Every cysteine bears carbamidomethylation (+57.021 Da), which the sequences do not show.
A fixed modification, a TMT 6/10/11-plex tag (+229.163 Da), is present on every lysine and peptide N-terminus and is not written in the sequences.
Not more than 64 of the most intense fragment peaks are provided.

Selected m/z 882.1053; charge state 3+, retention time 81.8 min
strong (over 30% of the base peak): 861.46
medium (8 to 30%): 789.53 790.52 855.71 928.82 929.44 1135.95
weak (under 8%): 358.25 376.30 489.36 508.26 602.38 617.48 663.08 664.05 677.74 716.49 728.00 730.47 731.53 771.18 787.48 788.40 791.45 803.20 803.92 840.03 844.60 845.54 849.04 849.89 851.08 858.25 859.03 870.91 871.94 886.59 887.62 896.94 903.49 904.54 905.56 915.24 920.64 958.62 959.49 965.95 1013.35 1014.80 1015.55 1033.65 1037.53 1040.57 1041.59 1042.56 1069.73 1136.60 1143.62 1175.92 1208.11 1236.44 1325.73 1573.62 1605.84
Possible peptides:
  DTGVQGVM(ox)SAEGNLHNPALFEGR, probability 90%
Modified residues: oxidation on M8
Elemental formula: C109[13C]4H179N32[15N]O38S
Mass error: +1.0 ppm
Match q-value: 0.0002
Protein: tRNA-dihydrouridine(16/17) synthase [NAD(P)(+)]-like (DUS1L, Q6P1R4)
Protein positions: 223-245
Species: Homo sapiens
Fragment assignments: {"y7": 789.53, "y17²⁺": 929.44, "b16²⁺": 928.82, "y8": 903.49, "b8-H2O": 1015.55, "y9": 1040.57, "y4": 508.26, "b5": 730.47, "y12²⁺": 663.08, "b6": 787.48, "b7": 886.59, "b4": 602.38, "b8": 1033.65, "y10-NH3": 1136.60, "b5 iso1": 731.53, "b6 iso1": 788.40}

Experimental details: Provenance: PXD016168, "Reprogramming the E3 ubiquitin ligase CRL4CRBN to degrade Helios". Species sampled: Homo sapiens. Sample conditions: run type: fraction series; strain: Jurkat; material: cells; health: T-cell acute lymphoblastic leukemia cell line; time: 4 hours; tmt channels: vehicle (DMSO) x3, ALV1 1 µM, ALV2 1 µM; fraction: 11. Protein digestion was performed with trypsin. Data were collected with CID fragmentation on Orbitrap Fusion Lumos. Expect fragment mass errors of up to 0.5 m/z.